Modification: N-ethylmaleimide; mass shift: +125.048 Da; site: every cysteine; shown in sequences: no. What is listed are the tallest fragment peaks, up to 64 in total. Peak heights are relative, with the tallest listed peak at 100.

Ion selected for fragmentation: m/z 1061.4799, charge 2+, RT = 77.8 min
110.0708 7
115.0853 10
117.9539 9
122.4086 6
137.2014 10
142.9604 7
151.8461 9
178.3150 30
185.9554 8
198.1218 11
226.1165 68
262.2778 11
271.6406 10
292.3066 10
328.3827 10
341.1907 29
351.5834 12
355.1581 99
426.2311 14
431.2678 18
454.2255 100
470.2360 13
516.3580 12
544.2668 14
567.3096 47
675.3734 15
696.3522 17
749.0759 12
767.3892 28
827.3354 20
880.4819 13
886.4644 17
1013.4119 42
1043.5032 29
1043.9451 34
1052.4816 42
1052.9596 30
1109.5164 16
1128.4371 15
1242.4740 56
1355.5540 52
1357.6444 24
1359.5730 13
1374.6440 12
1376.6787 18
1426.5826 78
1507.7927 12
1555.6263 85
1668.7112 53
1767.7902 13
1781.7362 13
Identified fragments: y3 +HGK = 341.1907 | y4 +E = 470.2360 | y6 +CE = 827.3354 | y7 +W = 1013.4119 | y8 +D = 1128.4371 | y9 +N = 1242.4740 | y10 +L = 1355.5540 | y11 +A = 1426.5826 | y12 +E = 1555.6263 | y13 +I = 1668.7112 | y14 +V = 1767.7902 | b2 +PQ = 226.1165 | b3 +E = 355.1581 | b4 +V = 454.2255 | b5 +I = 567.3096 | b6 +E = 696.3522 | b7 +A = 767.3892 | b8 +L = 880.4819 | b14 = 1781.7362 | a2 = 198.1218 | a4 = 426.2311 | prec-H2O++ = 1052.4816 | prec-NH3++ = 1052.9596 | imm. H = 110.0708
Call: PQEVIEALNDWCEEHGK (prob. 0.99)
Formula: C92H136N24O32S | Calculated monoisotopic mass: 2120.9473 Da | Matched intensity: 71% | Bonds covered: 12 of 16 | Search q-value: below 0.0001 | Order taken from the database: P1-Q2, C12-E13, H15-K17

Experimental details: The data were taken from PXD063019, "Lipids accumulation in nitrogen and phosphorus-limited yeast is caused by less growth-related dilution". The study covers Yarrowia lipolytica and Rhodotorula toruloides. Sample details: strain: IFO0880; material: cells; method: label-free data-dependent acquisition, Orbitrap Fusion Lumos. Peptides were produced with trypsin as the protease. The technique used to fragment the peptides was HCD.